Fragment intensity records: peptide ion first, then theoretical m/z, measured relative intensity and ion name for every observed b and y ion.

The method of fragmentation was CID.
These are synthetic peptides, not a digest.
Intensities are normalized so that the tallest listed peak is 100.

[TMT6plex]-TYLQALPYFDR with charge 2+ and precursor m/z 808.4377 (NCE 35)
290.146,1 y2
331.218,12 b1
437.214,2 y3
494.281,25 b2
600.278,3 y4
607.365,30 b3
697.330,58 y5
735.424,63 b4
881.452,28 y7
919.545,100 b6
1009.510,32 y8
1016.598,2 b7
1122.594,27 y9
1179.661,7 b8
1285.658,30 y10
1326.729,3 b9
1441.756,36 b10

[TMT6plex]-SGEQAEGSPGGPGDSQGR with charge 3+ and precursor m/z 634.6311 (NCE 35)
224.119,2 y4^2
232.140,2 y2
358.670,17 y7^2
360.199,2 y3
387.180,5 y8^2
415.691,2 y9^2
447.231,7 y4
464.218,100 y10^2
503.266,5 b3
507.734,5 y11^2
536.244,6 y12^2
562.258,6 y5
600.766,2 y13^2
619.279,7 y6
702.362,7 b5
716.332,16 y7
773.354,6 y8
830.375,12 y9
831.405,22 b6
888.426,2 b7
927.428,37 y10
975.458,35 b8
1071.481,2 y12
1129.532,1 b10
1186.554,2 b11

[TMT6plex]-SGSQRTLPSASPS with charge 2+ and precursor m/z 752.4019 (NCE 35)
290.135,6 y3
317.202,8 b1
361.172,2 y4
374.224,10 b2
423.735,10 b6^2
458.248,14 y9^2
461.256,4 b3
480.277,14 b7^2
522.278,4 y10^2
528.804,6 b8^2
545.257,24 y6
565.794,18 y11^2
572.320,42 b9^2
589.314,12 b4
594.304,52 y12^2
607.838,58 b10^2
651.354,100 b11^2
658.341,40 y7
699.881,40 b12^2
846.463,12 b6
915.489,8 y9
959.547,56 b7
1043.548,4 y10
1130.580,8 y11
1143.632,6 b9
1187.601,10 y12
1214.669,18 b10
1301.701,20 b11

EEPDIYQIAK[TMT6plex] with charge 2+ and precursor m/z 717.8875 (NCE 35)
356.145,1 b3
376.276,29 y1
447.313,52 y2
471.172,2 b4
560.397,22 y3
584.256,8 b5
588.845,100 y8^2
653.366,3 y9^2
688.456,29 y4
747.320,5 b6
851.519,31 y5
875.378,9 b7
964.603,3 y6
988.462,21 b8
1059.499,15 b9
1176.683,3 y8

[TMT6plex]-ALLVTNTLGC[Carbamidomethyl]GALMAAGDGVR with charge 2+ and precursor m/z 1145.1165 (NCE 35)
331.209,22 y3
414.291,48 b2
503.257,9 y5
527.375,81 b3
574.294,13 y6
617.787,2 y13^2
626.444,76 b4
645.331,21 y7
674.329,1 y14^2
724.853,1 y15^2
727.492,29 b5
776.372,26 y8
841.534,28 b6
881.932,2 y18^2
889.456,22 y9
938.474,2 y19^2
942.582,40 b7
960.493,9 y10
1017.515,29 y11
1055.666,38 b8
1112.688,28 b9
1177.545,28 y12
1234.567,100 y13
1272.718,14 b10
1329.740,10 b11
1347.651,36 y14
1400.777,20 b12
1448.698,36 y15
1513.861,27 b13
1562.741,37 y16
1644.901,19 b14
1663.789,88 y17
1715.939,12 b15
1762.857,38 y18
1786.976,11 b16
1843.997,1 b17
1875.942,17 y19
1959.024,33 b18
1989.026,7 y20

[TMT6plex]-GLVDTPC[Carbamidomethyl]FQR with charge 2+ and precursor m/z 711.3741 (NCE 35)
287.192,6 b1
400.276,12 b2
450.246,1 y3
499.344,9 b3
610.277,1 y4
614.371,100 b4
715.419,4 b5
808.377,84 y6
923.404,8 y7
972.502,6 b7
1022.472,7 y8
1119.571,3 b8
1135.556,2 y9
1247.629,5 b9